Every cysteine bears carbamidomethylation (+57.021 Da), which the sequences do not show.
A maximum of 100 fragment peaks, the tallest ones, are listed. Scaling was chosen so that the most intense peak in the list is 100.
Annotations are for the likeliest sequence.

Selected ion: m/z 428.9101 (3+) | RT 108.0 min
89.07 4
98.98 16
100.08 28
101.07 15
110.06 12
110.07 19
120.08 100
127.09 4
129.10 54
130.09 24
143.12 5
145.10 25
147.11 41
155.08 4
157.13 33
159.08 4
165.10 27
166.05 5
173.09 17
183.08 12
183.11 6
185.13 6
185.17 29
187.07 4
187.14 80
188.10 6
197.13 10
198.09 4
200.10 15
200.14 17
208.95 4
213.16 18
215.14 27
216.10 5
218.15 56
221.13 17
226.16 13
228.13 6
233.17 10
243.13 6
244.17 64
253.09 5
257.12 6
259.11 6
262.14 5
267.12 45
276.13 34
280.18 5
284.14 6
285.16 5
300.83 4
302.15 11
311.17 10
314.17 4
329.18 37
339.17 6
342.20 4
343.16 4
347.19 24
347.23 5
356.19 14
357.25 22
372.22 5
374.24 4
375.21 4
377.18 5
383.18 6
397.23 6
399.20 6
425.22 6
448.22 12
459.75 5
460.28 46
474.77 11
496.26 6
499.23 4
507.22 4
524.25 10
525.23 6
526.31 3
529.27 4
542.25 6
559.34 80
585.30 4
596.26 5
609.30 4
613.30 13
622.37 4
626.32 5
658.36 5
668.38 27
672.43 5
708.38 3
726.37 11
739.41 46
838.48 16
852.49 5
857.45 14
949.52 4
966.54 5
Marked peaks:
y1: 147.11
y2: 218.15
y3: 347.19
y4: 460.28
y5: 559.34
y5^2: 280.18
y6: 672.43
b2: 200.10
b3: 257.12
b4: 356.19
b6: 542.25
b7: 613.30
b8: 726.37
y1-H2O: 129.10
y1-NH3: 130.09
y2-H2O: 200.14
y3-H2O: 329.18
b2-NH3: 183.08
b4-NH3: 339.17
b6-H2O: 524.25
b6-NH3: 525.23
b7-NH3: 596.26
a7: 585.30
internal GVA: 228.13
internal QGV: 285.16
internal IEA: 314.17
internal VIE: 342.20
internal GVAD: 343.16
immonium Q: 101.07
Assignment: AQGVADAIVIEAK [firm, 99%]
Mods: none; Chemical formula: C56H97N15O19; Theoretical neutral mass: 1283.7085 Da; Bond coverage: 10 of 12; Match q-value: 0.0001

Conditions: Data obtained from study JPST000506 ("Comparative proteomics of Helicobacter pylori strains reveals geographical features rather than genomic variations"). The peptides result from digestion with trypsin.